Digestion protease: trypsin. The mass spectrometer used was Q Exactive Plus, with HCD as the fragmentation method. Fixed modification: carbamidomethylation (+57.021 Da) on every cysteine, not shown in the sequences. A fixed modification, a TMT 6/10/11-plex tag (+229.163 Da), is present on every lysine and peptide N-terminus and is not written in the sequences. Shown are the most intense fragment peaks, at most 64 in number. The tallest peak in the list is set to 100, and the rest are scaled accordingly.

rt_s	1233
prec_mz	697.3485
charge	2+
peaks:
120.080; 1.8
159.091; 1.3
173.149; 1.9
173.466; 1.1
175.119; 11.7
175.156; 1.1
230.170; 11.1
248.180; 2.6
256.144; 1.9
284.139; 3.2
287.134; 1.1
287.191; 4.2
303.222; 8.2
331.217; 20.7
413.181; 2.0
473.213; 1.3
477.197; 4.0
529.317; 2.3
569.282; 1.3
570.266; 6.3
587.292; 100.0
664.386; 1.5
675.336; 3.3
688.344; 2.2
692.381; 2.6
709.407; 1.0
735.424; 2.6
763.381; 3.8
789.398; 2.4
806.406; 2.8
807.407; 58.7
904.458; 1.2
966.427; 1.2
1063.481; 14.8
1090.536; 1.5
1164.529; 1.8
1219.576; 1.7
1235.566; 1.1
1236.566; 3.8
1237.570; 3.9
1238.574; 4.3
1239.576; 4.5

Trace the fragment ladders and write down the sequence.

Precursor neutral mass is 1392.682 Da (m/z 697.3485, charge state 2+).

With water plus a proton (19.018) as the starting point, the y ladder from the C-terminus reads:
y1 175.119: +156.101 = R
y? 587.292: +412.173 = a gap of unknown composition
y? 966.427: +379.135 = a gap of unknown composition
y? 1063.481: +97.054 = P
Final y -> MH+: 330.21 = T with the terminal +229.16

b ladder (N-terminus first), start = proton (1.007):
b1 331.217: +330.210 = T with the terminal +229.16
b3 529.317: +198.100 = a mass that would fit P + T
b4 692.381: +163.064 = Y
b5 807.407: +115.026 = D
b6 904.458: +97.051 = P
b7 1090.536: +186.078 = W
b8 1219.576: +129.040 = E
How far from the last b ion to MH+ minus water? 156.10 = R

The complement of y 966.427 lies 101.05 from b 529.317: T

Assigned peptide TPTYDPWER, theoretical mass 1392.688 Da.

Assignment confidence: 0.99
Labelled peaks: [(159.091, "imm. W"), (175.119, "y(1)"), (230.170, "intact tag"), (256.144, "int(PW-CO)"), (284.139, "int(PW)"), (287.134, "y(2)-NH3"), (303.222, "a(1)"), (331.217, "b(1)"), (413.181, "int(PWE)"), (473.213, "y(3)-NH3"), (477.197, "int(PTYD)"), (529.317, "b(3)"), (569.282, "y(4)-H2O"), (570.266, "y(4)-NH3"), (587.292, "y(4)"), (664.386, "a(4)"), (688.344, "parent-H2O²⁺"), (692.381, "b(4)"), (789.398, "b(5)-H2O"), (807.407, "b(5)"), (904.458, "b(6)"), (966.427, "y(7)"), (1063.481, "y(8)"), (1090.536, "b(7)"), (1219.576, "b(8)")]